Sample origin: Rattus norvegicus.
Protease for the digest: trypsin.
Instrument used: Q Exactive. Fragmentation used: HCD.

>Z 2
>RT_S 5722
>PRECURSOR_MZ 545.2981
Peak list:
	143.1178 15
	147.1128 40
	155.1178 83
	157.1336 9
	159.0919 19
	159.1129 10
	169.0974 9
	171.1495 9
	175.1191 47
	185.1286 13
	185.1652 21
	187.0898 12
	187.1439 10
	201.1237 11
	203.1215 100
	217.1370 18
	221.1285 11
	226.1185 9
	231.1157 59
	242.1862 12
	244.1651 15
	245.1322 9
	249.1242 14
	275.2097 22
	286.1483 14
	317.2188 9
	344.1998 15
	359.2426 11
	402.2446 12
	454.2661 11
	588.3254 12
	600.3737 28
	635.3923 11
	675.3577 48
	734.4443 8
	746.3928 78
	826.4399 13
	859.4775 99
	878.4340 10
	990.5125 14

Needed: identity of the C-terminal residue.
Residue: arginine (R).

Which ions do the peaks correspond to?
175.12 -> y1 +R, 402.24 -> y3 +VQ, 588.33 -> y4 +W, 675.36 -> y5 +S, 746.39 -> y6 +A, 859.48 -> y7 +L, 990.51 -> y8 +M, 231.12 -> b2 +VM, 344.20 -> b3 +L, 286.15 -> y2-NH3, 203.12 -> a2, 157.13 -> LA-CO internal, 185.13 -> LA internal, 217.14 -> ML-CO internal, 245.13 -> ML internal, 159.09 -> Imm-W

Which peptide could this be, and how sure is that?
VMLASWVQR [99%]

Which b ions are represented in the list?
b2 and b3.

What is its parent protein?
Ribosyldihydronicotinamide dehydrogenase [quinone] (Nqo2, Q6AY80), residues 203 to 211; the same sequence is also encoded elsewhere (other genes: 1).